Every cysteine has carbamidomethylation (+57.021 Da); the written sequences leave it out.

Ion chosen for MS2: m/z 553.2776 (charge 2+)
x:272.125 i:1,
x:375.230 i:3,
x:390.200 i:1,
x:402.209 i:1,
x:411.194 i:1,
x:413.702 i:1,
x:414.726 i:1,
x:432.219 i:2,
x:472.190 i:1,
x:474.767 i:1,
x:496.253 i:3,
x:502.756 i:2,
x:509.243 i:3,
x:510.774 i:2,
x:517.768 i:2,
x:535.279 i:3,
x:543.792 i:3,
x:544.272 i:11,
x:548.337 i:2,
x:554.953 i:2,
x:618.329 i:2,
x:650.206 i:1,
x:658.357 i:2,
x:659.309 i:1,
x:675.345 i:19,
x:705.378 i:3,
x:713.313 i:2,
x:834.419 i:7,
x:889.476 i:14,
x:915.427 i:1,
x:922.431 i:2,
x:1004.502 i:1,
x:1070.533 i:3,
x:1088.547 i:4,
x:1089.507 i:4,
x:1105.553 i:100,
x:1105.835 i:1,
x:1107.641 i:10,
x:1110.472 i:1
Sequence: TDK(hib)GDQSLR
How sure: 0.90
PTMs: hydroxyisobutyrylation on K3; Chemical formula: C44H76N14O19; Monoisotopic mass: 1104.5411 Da; Precursor error: -0.4 ppm; Explained intensity: 67%; Backbone bonds with an ion: 4 of 8; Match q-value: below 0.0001; Protein: Tumor-associated calcium signal transducer 2 (Tacstd2, Q8BGV3); Species: Mus musculus; Neutral mass: 1104.541 Da; Order not shown by the fragments: D5-R9
Peak identities: {"502.756": "y8^2+", "544.272": "parent-18^2+", "618.329": "y5", "675.345": "y6", "713.313": "b6-18", "889.476": "y7", "1004.502": "y8", "1105.553": "parent"}

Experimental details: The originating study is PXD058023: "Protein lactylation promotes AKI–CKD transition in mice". The origin of the sample is Mus musculus. Recorded for this sample: material: kidney. Digestion enzyme: trypsin. Spectra were acquired on timsTOF Pro. Processing: isotope clusters collapsed and converted to charge 1; other peaks left as measured.